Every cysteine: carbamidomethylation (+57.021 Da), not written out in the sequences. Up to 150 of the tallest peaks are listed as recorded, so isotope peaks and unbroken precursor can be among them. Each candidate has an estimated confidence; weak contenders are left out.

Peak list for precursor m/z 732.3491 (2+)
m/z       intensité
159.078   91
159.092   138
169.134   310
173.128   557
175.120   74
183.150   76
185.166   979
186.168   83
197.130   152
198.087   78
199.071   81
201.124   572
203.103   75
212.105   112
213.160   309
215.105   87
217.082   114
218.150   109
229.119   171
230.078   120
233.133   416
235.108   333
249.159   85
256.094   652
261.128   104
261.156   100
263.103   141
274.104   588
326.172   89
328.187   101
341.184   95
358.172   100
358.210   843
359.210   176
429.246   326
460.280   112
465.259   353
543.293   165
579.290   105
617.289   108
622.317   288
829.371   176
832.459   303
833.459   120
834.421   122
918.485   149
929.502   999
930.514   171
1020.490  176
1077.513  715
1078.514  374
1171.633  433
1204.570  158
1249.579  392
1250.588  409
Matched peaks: [(358.210, "y3+"), (1077.513, "y10+"), (256.094, "b3-H2O+"), (274.104, "b3+"), (1078.514, "y10+ M+1"), (429.246, "y4+"), (1020.490, "y9+"), (359.210, "y3+ M+1"), (543.293, "y5+"), (159.092, "Imm-W"), (261.156, "y2+"), (341.184, "y3-NH3+"), (159.078, "b2+")]
Proposed peptide: GTDLGGSWFNAPNK (confidence 99%)
Mods: none; Formula: C65H94N18O21; Theoretical neutral mass: 1462.6841 Da; Measured neutral mass: 1462.684 Da; Order not fixed by the main ion series: G1-T2, G6-F9, N13-K14
Likely interfering peptide: LVDSETDLEELAK, charge 2, m/z 731.37; its peaks: b2+ 213.160, y2+ 218.150, b3+ 328.187, y4+ 460.280, y8+ 918.485, y11+ 1249.579

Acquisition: The study asks how marine diatoms respond at the proteome level to scarce zinc and cobalt, and identifies two Zn/Co responsive proteins (ZCRP-A and ZCRP-B). In this dataset, Thalassiosira pseudonana cultures grown with added zinc (no cobalt) or with a range of added cobalt (no zinc) were analysed by label-free global proteomics. The sample: organism: Thalassiosira pseudonana; strain: CCMP1335; material: whole cells; treatment: cobalt added (no zinc); time: log phase; medium: EDTA-buffered trace metal seawater medium. Protease used: trypsin. MS/MS acquired on Q Exactive.